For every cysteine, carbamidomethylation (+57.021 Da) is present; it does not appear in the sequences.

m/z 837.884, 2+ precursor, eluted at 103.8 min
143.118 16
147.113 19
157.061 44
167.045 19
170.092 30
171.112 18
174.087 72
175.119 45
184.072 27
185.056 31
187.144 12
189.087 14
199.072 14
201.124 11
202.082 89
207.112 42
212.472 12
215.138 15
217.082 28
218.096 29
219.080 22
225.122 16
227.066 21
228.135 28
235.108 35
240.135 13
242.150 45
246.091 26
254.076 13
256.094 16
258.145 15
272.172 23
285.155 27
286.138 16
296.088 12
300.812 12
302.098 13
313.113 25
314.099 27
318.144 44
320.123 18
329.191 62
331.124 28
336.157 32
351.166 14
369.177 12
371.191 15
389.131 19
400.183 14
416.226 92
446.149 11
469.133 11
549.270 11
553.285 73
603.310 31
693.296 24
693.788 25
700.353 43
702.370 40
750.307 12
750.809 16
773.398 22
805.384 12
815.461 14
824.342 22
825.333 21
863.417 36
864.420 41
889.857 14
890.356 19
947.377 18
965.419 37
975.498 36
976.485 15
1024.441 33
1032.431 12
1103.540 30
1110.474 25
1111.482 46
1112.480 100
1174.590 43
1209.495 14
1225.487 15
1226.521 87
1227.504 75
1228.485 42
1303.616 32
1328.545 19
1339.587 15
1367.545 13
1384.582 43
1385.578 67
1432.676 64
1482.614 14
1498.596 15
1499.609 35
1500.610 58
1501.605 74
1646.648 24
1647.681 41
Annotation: 147.11: y1; 549.27: y4; 805.38: y6; 965.42: y7; 1112.48: y8; 1226.52: y9; 1339.59: y10; 235.11: b2; 336.16: b3; 1209.50: y9-NH3; 318.14: b3-H2O; 207.11: a2
Peptide: SFTINFCQQECLK - 0.99
Calculated mass: 1673.7542 Da
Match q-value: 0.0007
Species: Rattus norvegicus

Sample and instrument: Sample: Rattus norvegicus. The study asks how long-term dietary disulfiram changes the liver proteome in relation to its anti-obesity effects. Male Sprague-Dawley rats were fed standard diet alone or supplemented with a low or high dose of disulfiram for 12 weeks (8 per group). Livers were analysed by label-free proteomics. Experimental condition: strain: Sprague-Dawley; material: liver; treatment: none (standard diet alone); dose: 0 mg/kg body weight; medium: standard diet; time: 12 weeks. The peptides come from proteins digested with trypsin. The instrument was Q Exactive, and the fragmentation method was HCD.